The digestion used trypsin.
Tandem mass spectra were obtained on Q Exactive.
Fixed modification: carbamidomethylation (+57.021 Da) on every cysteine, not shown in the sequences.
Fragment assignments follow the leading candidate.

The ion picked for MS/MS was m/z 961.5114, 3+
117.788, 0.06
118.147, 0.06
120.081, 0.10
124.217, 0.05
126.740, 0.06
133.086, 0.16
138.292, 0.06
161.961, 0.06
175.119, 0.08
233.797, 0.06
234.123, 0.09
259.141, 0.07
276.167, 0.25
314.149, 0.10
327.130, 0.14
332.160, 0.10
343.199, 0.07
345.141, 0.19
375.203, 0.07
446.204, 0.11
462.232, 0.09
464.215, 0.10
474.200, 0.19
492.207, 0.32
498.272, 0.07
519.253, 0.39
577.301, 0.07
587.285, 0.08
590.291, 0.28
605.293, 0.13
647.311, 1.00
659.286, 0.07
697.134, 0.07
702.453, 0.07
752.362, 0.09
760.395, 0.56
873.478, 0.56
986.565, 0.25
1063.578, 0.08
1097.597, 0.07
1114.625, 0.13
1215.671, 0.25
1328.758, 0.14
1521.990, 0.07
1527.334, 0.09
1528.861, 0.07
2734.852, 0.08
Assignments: y1 at 175.119, y2 at 276.167, y4 at 462.232, y5 at 519.253, y6 at 590.291, y7 at 647.311, y8 at 760.395, y9 at 873.478, y10 at 986.565, y11 at 1114.625, y12 at 1215.671, y13 at 1328.758, y15 at 1528.861, b3 at 345.141, b4 at 492.207, b5 at 605.293, b6 at 752.362, y2-NH3 at 259.141, y11-NH3 at 1097.597, b3-H2O at 327.130, b4-H2O at 474.200, b5-H2O at 587.285, a4 at 464.215, a5 at 577.301, int. FSP-H2O at 314.149, int. FSP at 332.160, int. LTQ at 343.199, int. NFI at 375.203, immonium F at 120.081
Assignment: ETNFIFSPFSIASLLTQILLGAGGETR
Certainty: high, 99%
Runners-up: none close
Theoretical neutral mass: 2881.5226 Da; Explained intensity: 81%; Backbone bonds with an ion: 17 of 26; Neutral mass: 2881.512 Da